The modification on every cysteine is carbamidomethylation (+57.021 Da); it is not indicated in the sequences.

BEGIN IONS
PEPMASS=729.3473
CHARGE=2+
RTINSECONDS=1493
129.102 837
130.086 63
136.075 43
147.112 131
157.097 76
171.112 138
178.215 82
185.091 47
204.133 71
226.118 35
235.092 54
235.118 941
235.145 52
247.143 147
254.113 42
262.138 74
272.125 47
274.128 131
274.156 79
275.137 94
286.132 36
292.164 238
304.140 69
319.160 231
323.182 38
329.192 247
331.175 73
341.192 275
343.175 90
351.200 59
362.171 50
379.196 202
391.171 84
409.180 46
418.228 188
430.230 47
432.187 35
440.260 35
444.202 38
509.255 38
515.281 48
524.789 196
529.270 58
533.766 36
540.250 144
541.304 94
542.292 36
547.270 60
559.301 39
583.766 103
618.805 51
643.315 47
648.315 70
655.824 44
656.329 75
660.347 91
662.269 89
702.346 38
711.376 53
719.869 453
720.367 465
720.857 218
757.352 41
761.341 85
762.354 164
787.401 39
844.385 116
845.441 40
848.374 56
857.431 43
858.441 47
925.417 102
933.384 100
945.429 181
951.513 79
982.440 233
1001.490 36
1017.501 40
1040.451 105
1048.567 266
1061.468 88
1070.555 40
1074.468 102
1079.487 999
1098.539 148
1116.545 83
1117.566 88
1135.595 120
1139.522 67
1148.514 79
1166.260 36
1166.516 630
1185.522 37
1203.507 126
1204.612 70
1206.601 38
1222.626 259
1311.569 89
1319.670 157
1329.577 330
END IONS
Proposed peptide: KYSPGYNTEVGDK (prob. 99%)
Matched intensity: 43%
Bonds covered: 12 of 12
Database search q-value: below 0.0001
Protein match: NADH dehydrogenase [ubiquinone] 1 alpha subcomplex subunit 10, mitochondrial (NDUFA10, O95299)
Residues: 338-350
Fragment ions: 147.112 y1; 262.138 y2; 319.160 y3; 418.228 y4; 547.270 y5; 648.315 y6; 762.354 y7; 925.417 y8; 982.440 y9; 1079.487 y10; 540.250 y10++; 1166.516 y11; 583.766 y11++; 1329.577 y12; 292.164 b2; 379.196 b3; 1040.451 b9; 1139.522 b10; 1311.569 b12; 129.102 y1-H2O; 130.086 y1-NH3; 1061.468 y10-H2O; 1148.514 y11-H2O; 274.156 b2-H2O; 275.137 b2-NH3; 362.171 b3-NH3; 351.200 a3; 432.187 int(PGYN); 444.202 int(NTEV); 662.269 int(PGYNTE); 136.075 Imm-Y

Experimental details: Organism: Homo sapiens. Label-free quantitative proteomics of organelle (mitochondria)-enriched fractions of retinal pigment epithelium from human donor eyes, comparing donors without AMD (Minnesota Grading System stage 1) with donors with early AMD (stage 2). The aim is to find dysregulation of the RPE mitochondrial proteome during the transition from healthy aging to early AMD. Recorded for this sample: material: retinal pigment epithelium, organelle-enriched fraction; clinical group: no AMD (Minnesota Grading System stage 1). Proteins were subjected to digestion with trypsin. The instrument in this experiment was Orbitrap Fusion Lumos.